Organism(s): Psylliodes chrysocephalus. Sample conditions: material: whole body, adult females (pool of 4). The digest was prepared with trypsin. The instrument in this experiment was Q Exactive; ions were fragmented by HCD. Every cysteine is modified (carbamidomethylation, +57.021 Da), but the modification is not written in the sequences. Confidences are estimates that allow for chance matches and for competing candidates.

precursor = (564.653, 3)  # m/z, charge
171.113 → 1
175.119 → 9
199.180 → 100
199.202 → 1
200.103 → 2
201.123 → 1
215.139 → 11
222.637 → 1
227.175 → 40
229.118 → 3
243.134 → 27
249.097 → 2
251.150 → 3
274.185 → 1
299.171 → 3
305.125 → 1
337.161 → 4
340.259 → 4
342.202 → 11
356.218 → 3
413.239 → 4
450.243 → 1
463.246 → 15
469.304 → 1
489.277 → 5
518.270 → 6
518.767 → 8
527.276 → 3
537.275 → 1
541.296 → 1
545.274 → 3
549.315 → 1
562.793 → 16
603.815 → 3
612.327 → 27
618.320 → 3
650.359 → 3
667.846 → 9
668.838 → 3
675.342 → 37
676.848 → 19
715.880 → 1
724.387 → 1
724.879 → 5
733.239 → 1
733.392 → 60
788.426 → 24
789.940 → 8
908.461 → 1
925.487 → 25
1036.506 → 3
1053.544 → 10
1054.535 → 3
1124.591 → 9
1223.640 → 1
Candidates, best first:
1. LILEVAQHLGENTVR	99%
Theoretical neutral mass: 1690.9366 Da; Bonds covered: 13 of 14; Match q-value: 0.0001; Taxon: Psylliodes chrysocephalus
Assigned peaks:
  171.11 int VA
  175.12 y_1
  199.18 a_2
  200.10 int AQ
  201.12 int TV
  215.14 int LE-CO
  227.18 b_2
  229.12 int EV
  243.13 int LE
  251.15 int HL
  274.19 y_2
  299.17 int VAQ
  337.16 int AQH
  340.26 b_3
  342.20 int LEV
  356.22 int ILE
  413.24 int LEVA
  450.24 int AQHL
  463.25 y_8 2+
  469.30 b_4
  489.28 y_4
  518.27 y_9-H2O 2+
  518.77 y_9-NH3 2+
  527.28 y_9 2+
  562.79 y_10 2+
  603.82 y_11-NH3 2+
  612.33 y_11 2+
  618.32 y_5
  650.36 b_12-H2O 2+
  667.85 y_12-H2O 2+
  675.34 y_6
  676.85 y_12 2+
  724.39 y_13-H2O 2+
  724.88 y_13-NH3 2+
  733.39 y_13 2+
  788.43 y_7
  789.94 y_14 2+
  908.46 y_8-NH3
  925.49 y_8
  1053.54 y_9
  1124.59 y_10
  1223.64 y_11